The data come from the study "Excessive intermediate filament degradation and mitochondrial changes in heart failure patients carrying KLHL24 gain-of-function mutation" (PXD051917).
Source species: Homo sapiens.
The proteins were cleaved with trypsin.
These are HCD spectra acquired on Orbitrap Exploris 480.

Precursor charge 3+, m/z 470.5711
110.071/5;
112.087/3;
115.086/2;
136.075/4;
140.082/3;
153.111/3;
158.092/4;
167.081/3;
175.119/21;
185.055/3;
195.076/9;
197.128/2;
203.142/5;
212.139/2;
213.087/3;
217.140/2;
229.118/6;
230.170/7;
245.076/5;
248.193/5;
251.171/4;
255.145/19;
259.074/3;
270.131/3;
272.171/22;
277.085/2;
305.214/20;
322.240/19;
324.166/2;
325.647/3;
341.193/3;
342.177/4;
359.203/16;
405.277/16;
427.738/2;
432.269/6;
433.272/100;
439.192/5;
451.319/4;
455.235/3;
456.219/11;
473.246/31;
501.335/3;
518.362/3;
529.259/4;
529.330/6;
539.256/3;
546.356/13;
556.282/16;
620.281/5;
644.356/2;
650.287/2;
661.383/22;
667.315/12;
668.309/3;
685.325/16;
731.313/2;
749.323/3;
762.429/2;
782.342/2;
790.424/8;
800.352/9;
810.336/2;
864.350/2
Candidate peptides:
#1 [+304.2071]-QLDEM[+15.9949]NSPR [firm, 99%]
PTMs: a TMTpro tag on the N-terminus and oxidation on M5
Formula: C51[13C]7H97N15[15N]2O21S
Calculated monoisotopic mass: 1408.6941 Da
Precursor mass error: -1.9 ppm
Backbone bonds with an ion: 8 of 8
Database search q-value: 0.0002
Source protein: Sulfotransferase 1E1 (SULT1E1, P49888)
Residues whose order the peaks leave open: none
Fragment ions: 112.09 imm R-NH3; 158.09 y_1-NH3; 175.12 y_1; 229.12 int(LD); 245.08 int(DE); 255.15 y_2-NH3; 259.07 int(EM[+15.9949]-H2O); 272.17 y_2; 277.09 int(EM[+15.9949]); 305.21 cleaved tag; 341.19 y_3-H2O; 342.18 y_3-NH3; 359.20 y_3; 405.28 a_1; 433.27 b_1; 455.24 y_4-H2O; 456.22 y_4-NH3; 473.25 y_4; 518.36 a_2; 529.33 b_2-NH3; 546.36 b_2; 556.28 y_5-CH4SO; 620.28 y_5; 644.36 b_3-NH3; 661.38 b_3; 685.33 y_6-CH4SO; 731.31 y_6-H2O; 749.32 y_6; 762.43 a_4; 790.42 b_4; 800.35 y_7-CH4SO; 864.35 y_7